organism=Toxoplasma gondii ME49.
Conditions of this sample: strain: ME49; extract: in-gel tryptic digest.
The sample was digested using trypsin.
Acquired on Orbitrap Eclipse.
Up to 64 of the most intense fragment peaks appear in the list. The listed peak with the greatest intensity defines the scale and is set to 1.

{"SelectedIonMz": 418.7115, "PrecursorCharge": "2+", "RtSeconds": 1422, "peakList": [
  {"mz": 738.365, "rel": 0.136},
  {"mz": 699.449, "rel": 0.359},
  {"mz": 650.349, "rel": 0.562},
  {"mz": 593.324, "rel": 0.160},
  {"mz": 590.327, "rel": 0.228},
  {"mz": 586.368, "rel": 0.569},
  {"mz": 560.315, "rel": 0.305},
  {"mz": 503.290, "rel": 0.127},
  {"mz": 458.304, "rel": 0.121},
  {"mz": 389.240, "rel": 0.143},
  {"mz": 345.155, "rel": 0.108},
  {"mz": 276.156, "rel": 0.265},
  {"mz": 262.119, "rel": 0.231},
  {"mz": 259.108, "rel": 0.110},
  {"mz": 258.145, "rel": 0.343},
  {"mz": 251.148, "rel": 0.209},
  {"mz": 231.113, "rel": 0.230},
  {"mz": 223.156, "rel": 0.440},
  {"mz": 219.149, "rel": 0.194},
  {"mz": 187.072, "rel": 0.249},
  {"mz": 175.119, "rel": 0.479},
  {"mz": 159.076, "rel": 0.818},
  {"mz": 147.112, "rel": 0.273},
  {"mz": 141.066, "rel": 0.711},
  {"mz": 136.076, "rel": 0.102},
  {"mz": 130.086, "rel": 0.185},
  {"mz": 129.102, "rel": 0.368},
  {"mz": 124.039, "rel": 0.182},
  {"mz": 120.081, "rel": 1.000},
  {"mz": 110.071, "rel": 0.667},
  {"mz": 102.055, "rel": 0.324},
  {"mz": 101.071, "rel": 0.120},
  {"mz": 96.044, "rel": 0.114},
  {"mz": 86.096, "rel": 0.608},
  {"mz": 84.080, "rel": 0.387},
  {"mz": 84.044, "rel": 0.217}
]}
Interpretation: GEGGFLEK
Estimated confidence: 0.99
Modified residues: none
Calculated monoisotopic mass: 835.4076 Da
Precursor error: +1.0 ppm
Cleavages seen: 5 of 7
Protein: Transmembrane protein (TGME49_241240, S8GFM4)
Location: 230-237
Organism: Toxoplasma gondii
Fragment matches: 84.044 E-H2O immonium, 84.080 K-NH3 immonium, 86.096 L/I immonium, 102.055 E immonium, 120.081 F immonium, 129.102 y1-H2O, 130.086 y1-NH3, 147.112 y1, 159.076 a2, 187.072 b2, 258.145 y2-H2O, 262.119 int GGF, 276.156 y2, 389.240 y3, 593.324 y5, 650.349 y6